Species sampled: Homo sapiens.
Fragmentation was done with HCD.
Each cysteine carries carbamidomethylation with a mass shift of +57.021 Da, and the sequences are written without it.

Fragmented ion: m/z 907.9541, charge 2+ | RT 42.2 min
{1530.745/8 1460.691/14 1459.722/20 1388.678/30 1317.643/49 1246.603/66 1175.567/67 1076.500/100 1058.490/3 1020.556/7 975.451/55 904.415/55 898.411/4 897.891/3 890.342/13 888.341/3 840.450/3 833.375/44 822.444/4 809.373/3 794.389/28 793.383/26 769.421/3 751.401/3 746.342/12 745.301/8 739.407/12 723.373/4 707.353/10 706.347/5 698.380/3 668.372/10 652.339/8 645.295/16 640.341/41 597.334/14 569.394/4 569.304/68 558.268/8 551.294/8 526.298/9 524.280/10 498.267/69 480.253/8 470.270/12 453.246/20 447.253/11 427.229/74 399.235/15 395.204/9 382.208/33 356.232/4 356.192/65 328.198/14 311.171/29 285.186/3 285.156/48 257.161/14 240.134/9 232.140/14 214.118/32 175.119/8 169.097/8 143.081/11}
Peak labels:
175.119,y1 +R
232.140,y2 +G
395.204,y3 +Y
558.268,y4 +Y
645.295,y5 +S
746.342,y6 +T
833.375,y7 +S
904.415,y8 +A
975.451,y9 +A
1076.500,y10 +T
1175.567,y11 +V
1246.603,y12 +A
1317.643,y13 +A
1388.678,y14 +A
1459.722,y15 +A
1530.745,y16 +A
143.081,b2 +AA
214.118,b3 +A
285.156,b4 +A
356.192,b5 +A
427.229,b6 +A
498.267,b7 +A
569.304,b8 +A
640.341,b9 +A
739.407,b10 +V
840.450,b11 +T
1058.490,y10-H2O
480.253,b7-H2O
551.294,b8-H2O
822.444,b11-H2O
257.161,a4
328.198,a5
399.235,a6
470.270,a7
ID: AAAAAAAAAVTAASTSYYGR
Chance of being right: 0.99
Theoretical neutral mass: 1813.8959 Da | Share of listed intensity explained: 77% | Source protein: RNA-binding protein 4 (RBM4, Q9BWF3) | Protein positions: 287-306 | Taxon: Homo sapiens | Measured neutral mass: 1813.894 Da